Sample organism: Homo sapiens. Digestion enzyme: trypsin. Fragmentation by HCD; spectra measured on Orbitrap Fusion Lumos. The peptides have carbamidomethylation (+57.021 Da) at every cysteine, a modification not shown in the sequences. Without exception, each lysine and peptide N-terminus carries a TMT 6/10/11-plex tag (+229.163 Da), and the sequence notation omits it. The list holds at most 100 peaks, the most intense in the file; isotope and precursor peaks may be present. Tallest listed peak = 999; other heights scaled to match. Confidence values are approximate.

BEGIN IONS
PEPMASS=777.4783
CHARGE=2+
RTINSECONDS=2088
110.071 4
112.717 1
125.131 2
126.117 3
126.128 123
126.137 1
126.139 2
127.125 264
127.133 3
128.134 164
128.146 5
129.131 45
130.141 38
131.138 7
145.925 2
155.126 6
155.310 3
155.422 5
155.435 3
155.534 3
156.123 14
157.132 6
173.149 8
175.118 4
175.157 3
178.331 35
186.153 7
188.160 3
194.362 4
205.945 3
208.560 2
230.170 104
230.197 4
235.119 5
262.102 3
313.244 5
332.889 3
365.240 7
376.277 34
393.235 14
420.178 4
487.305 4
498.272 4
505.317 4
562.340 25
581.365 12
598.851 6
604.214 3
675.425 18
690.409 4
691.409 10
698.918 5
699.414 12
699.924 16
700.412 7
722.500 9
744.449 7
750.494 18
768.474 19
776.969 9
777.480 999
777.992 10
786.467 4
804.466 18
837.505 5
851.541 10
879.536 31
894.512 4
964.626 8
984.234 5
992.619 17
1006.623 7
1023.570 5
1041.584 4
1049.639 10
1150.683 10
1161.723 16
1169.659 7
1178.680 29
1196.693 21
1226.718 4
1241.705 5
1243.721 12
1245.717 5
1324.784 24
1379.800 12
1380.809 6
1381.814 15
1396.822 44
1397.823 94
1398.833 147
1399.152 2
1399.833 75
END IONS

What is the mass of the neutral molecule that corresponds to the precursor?
It comes to 1552.942 Da, via (m/z − 1.00728) × 2.

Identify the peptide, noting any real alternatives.
YKELGEK
Match confidence: almost certain
Also possible: n/a

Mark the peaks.
126.117 tag reporter, 126.128 tag reporter, 126.137 tag reporter, 127.125 tag reporter, 127.133 tag reporter, 128.134 tag reporter, 129.131 tag reporter, 130.141 tag reporter, 131.138 tag reporter, 230.170 whole tag, 365.240 a1, 376.277 y1, 393.235 b1, 487.305 y2-18, 505.317 y2, 562.340 y3, 581.365 y6^2, 675.425 y4, 722.500 a2, 750.494 b2, 768.474 precursor-18^2, 777.480 precursor^2, 804.466 y5, 851.541 a3, 879.536 b3, 964.626 a4, 992.619 b4, 1049.639 b5, 1150.683 a6, 1161.723 y6, 1178.680 b6

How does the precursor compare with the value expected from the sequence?
The theoretical m/z is 777.4789, which gives an error of -0.8 ppm.

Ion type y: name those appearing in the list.
y1, y2, y3, y4, y5 and y6.

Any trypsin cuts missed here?
Total missed: 1 (after K2).